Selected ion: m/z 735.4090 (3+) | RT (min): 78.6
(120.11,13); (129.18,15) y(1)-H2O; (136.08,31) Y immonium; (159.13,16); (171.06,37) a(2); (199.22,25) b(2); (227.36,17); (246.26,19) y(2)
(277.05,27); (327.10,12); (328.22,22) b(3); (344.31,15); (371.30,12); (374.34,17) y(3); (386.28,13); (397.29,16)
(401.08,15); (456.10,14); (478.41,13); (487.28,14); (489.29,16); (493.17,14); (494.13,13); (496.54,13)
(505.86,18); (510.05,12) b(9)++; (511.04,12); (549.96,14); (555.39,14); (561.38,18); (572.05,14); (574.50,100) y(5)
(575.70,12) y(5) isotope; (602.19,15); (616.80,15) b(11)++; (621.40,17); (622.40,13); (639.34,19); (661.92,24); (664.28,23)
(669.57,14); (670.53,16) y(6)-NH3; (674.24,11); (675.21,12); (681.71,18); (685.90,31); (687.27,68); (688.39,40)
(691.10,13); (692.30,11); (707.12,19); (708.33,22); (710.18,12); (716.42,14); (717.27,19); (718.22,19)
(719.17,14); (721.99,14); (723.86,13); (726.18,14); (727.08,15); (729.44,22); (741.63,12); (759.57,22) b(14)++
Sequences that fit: {"VVEVGSK[+43.0058]IYVDDGLISLQVK": 0.85}
Calculated mass: 2203.2100 Da
Backbone bonds with an ion: 8 of 19
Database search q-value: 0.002
Source protein: Pyruvate kinase PKM (Pkm, P52480)
Residues the ladder does not order: V4-Y9, V10-D11, D12-L14, S16-L17, V19-K20

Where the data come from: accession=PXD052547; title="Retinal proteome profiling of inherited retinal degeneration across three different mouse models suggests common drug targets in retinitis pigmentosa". The sample was taken from Mus musculus. Recorded for this sample: material: retina; genotype: RhoP23H/WT heterozygous; health: retinitis pigmentosa model (autosomal dominant). Protease for the digest: trypsin. MS2 spectra: HCD, acquired on Orbitrap Fusion Lumos. Fragment masses are of low resolution, good to about 0.5 m/z.